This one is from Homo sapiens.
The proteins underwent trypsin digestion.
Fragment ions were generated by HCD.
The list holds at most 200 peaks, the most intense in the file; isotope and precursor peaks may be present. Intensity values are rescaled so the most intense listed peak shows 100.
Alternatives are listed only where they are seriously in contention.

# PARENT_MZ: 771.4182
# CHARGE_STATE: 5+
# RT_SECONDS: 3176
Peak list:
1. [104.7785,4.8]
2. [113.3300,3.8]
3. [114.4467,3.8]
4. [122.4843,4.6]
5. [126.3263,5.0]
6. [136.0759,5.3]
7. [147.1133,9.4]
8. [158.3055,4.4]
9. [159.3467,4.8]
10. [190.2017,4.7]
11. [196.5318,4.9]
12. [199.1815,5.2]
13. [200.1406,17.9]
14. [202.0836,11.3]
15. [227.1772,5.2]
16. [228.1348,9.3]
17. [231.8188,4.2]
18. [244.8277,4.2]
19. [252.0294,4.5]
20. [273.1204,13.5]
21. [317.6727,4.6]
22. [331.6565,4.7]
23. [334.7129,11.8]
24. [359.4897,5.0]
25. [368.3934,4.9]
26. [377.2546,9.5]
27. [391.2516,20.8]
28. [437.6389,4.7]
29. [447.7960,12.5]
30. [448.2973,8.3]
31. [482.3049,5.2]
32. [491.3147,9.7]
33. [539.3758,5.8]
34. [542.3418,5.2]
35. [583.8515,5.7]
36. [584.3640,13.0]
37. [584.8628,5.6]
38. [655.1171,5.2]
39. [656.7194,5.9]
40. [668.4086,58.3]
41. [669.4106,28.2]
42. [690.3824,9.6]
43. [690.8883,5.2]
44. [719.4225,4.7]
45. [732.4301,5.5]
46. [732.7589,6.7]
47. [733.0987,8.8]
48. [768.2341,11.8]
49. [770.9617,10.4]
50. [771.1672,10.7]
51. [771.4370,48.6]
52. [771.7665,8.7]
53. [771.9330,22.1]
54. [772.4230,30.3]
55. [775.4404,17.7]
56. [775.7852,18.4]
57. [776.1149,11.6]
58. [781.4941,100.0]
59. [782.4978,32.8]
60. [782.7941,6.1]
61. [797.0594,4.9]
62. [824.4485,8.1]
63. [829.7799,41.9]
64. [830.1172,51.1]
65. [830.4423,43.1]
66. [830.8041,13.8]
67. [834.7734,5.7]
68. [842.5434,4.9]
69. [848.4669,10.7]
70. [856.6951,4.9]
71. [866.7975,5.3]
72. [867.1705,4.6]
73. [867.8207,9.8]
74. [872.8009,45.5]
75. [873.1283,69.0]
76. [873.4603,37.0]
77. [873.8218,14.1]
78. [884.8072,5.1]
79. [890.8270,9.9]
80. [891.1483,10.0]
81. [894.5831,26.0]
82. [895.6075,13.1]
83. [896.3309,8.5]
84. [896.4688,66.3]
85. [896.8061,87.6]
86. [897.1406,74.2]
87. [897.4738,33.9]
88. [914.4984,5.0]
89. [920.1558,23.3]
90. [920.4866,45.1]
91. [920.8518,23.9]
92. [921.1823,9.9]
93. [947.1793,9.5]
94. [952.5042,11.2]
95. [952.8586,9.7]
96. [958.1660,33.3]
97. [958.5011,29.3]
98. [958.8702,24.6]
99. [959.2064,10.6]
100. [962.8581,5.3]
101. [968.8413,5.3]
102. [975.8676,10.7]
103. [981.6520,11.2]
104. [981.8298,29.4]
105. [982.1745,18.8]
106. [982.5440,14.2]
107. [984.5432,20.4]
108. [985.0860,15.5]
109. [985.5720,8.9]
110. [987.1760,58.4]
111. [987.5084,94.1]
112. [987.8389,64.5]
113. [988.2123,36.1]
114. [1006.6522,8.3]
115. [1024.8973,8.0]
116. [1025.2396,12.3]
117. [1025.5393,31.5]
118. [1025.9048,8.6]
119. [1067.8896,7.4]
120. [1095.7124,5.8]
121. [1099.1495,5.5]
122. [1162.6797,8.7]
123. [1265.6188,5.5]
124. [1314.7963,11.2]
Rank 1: VRGLIEIISNAAEYENIPIRHHEDNLLRQLAQK, 0.90
Modified residues: none | Calculated mass: 3852.0759 Da | Precursor error: -5.5 ppm | Bond coverage: 13 of 32 | Precursor neutral mass: 3852.055 Da
Interpreted peaks: 136.08 [Imm-Y], 147.11 [y1], 199.18 [int. LI-CO], 200.14 [int. NI-CO], 202.08 [int. SN], 227.18 [int. LI], 228.13 [int. NI], 273.12 [int. SNA], 334.71 [b6++], 391.25 [b7++], 447.80 [b8++], 448.30 [b8++ iso1], 482.30 [b9-H2O++], 491.31 [b9++], 539.38 [b5], 542.34 [y9++], 583.85 [b11++], 668.41 [b6], 669.41 [b6 iso1], 775.44 [y19+++], 781.49 [b7], 782.50 [b7 iso1], 829.78 [y20+++], 830.12 [y20+++ iso1], 872.80 [y21+++], 873.13 [y21+++ iso1], 873.46 [y21+++ iso2], 894.58 [b8], 896.47 [y22+++], 896.81 [y22+++ iso1], 897.14 [y22+++ iso2], 897.47 [y22+++ iso3], 920.16 [y23+++], 920.49 [y23+++ iso1], 958.17 [y24+++], 958.50 [y24+++ iso1], 984.54 [y16++], 987.18 [y25+++], 987.51 [y25+++ iso1], 987.84 [y25+++ iso2]